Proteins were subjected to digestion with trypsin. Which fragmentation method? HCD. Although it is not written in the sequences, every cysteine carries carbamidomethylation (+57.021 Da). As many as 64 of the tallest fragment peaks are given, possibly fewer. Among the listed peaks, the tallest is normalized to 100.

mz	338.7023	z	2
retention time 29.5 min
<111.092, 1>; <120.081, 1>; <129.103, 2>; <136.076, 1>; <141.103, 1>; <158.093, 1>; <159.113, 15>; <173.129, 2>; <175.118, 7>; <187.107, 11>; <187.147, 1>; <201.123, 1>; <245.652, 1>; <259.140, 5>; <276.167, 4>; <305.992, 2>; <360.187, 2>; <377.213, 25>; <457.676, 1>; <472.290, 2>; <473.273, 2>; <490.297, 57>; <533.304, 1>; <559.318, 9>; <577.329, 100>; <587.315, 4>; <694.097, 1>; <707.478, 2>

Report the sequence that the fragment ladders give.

The neutral mass calculated from the precursor m/z 338.7023 and charge 2+ is 675.390 Da.

Start at 19.018 (water plus a proton) and follow the y series from the C-terminus:
y1 175.118: +156.100 = R
y2 276.167: +101.049 = T
y3 377.213: +101.046 = T
y4 490.297: +113.084 = L/I
y5 577.329: +87.032 = S
What is left from the last y ion to MH+: 99.07 = V

We match the spectrum to VSLTTR, calculated mass 675.392 Da. Telling L from I takes more than these masses.

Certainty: 99%
Assigned peaks: 175.118 is y1, 276.167 is y2, 377.213 is y3, 490.297 is y4, 245.652 is y4^2+, 577.329 is y5, 187.107 is b2, 158.093 is y1-NH3, 259.140 is y2-NH3, 360.187 is y3-NH3, 472.290 is y4-H2O, 473.273 is y4-NH3, 559.318 is y5-H2O, 159.113 is a2, 173.129 is SL-CO internal, 201.123 is SL internal